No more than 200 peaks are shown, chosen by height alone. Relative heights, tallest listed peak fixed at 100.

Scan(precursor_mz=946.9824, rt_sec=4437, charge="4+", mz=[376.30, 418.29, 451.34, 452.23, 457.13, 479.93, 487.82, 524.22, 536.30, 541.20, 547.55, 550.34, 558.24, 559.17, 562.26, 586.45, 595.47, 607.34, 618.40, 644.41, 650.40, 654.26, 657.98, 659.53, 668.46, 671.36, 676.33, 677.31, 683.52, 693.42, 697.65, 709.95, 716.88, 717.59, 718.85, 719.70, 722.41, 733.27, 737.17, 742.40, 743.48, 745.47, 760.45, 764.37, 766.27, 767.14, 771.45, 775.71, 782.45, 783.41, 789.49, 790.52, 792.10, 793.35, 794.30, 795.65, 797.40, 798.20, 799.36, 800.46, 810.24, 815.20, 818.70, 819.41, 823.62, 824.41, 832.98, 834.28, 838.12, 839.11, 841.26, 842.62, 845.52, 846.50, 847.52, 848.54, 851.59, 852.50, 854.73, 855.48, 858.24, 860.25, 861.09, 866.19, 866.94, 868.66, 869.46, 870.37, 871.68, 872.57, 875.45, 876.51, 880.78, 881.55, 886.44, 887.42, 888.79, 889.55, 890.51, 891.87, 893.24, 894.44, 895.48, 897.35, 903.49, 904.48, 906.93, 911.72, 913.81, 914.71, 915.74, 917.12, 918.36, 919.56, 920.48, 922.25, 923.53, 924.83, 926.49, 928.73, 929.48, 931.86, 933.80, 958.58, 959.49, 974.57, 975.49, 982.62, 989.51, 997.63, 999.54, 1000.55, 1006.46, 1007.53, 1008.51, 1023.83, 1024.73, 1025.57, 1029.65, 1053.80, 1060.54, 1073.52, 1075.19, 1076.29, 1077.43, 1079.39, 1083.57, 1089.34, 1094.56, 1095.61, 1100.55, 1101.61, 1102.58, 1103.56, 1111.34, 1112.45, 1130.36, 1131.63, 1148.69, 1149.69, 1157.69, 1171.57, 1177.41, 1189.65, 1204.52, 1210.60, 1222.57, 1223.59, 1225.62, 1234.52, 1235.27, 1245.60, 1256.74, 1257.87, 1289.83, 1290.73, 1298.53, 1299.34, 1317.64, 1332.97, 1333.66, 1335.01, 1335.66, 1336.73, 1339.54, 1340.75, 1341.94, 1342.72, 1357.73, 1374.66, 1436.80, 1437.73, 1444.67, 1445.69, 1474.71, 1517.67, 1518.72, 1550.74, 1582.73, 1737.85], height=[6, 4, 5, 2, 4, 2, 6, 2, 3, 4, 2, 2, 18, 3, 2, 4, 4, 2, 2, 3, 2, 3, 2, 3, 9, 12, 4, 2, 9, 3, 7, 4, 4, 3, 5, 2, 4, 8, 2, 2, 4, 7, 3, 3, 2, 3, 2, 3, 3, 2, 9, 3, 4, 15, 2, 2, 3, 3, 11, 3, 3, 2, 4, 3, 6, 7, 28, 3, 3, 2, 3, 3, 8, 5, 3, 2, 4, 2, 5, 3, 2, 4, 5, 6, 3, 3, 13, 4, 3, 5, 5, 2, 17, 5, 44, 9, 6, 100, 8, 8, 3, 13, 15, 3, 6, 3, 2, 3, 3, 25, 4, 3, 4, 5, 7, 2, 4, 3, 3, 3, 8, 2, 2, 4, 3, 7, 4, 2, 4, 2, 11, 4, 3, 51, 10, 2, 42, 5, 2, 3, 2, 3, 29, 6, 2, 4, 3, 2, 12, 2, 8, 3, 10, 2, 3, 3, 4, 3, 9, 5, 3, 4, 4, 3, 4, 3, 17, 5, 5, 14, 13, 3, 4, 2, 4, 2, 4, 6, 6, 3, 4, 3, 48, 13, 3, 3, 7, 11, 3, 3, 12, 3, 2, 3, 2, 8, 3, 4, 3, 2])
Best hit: (+304.21)-EGANINAQSQN(+0.98)GFTPLYM(+15.99)AAQENHIDVVK(+304.21)
Reliability: 85%
Also possible: -
Formula: C152[13C]14H260N40[15N]4O54S; Calculated mass: 3783.9023 Da; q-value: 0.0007; Protein match: Ankyrin-2 (ANK2, Q01484); Position in protein: 119-147; Taxon: Homo sapiens; Order taken from the database: E1-A3, A7-Q8, N11-G12, P15-V27
Fragment assignments:
451.34	y1 +K(+304.21)
550.34	y2 +V
1024.73	y15^2
683.52	y15^3
1075.19	y16^2 +T
1148.69	y17^2 +F
1234.52	y19^2 +N(+0.98)G
895.48	y21^3 +SQ
999.54	y24^3 +NAQ
562.26	b3 +(+304.21)-EGA
676.33	b4 +N
789.49	b5 +I
903.49	b6 +N
1102.58	b8 +AQ
1189.65	b9 +S
1317.64	b10 +Q
1737.85	b14
869.46	b14^2
886.44	b6-NH3
889.55	y21-H2O^3 or y21-NH3^3
677.31	b4 M+1
790.52	b5 M+1
887.42	b6-NH3 M+1
904.48	b6 M+1
1103.56	b8 M+1

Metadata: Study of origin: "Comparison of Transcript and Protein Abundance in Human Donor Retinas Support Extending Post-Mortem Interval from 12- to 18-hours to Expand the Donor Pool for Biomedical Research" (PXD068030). Sampled organism(s): Homo sapiens. Digested with trypsin. Tandem mass spectra were obtained on Orbitrap Eclipse by means of CID fragmentation. Low-resolution MS/MS; allow 0.5 m/z on fragment masses.